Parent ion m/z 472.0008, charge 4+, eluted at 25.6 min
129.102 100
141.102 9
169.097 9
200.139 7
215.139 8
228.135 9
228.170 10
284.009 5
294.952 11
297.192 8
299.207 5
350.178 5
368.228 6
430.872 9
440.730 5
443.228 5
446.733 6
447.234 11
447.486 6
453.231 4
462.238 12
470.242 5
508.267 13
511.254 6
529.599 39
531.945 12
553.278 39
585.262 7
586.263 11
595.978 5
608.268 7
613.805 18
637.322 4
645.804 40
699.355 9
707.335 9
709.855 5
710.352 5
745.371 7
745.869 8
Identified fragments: 129.102 y(1)-H2O; 645.804 y(12)²⁺; 529.599 y(15)³⁺; 553.278 y(16)³⁺; 613.805 y(12)-CH4SO²⁺; 447.234 y(17)⁴⁺; 228.170 b(2); 141.102 b(3)-H2O²⁺; 430.872 y(12)³⁺; 707.335 y(6); 745.869 y(14)²⁺ M+1; 297.192 KAP internal; 745.371 y(14)²⁺; 608.268 y(5); 447.486 y(17)⁴⁺ M+1; 446.733 y(8)²⁺; 511.254 y(9)²⁺; 368.228 KAPA internal; 710.352 y(13)²⁺ M+1; 299.207 b(3); 709.855 y(13)²⁺; 595.978 y(17)³⁺
Putative IDs:
1. VKAPAKPGDEGKVEQGM(+15.99)K [0.99]
Molecular formula: C80H137N23O27S | Calculated monoisotopic mass: 1883.9775 Da | Bonds covered: 10 of 17 | Protein's organism: Homo sapiens

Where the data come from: The biological source of the sample is Homo sapiens. Digestion: trypsin. The peptide ions were fragmented by HCD.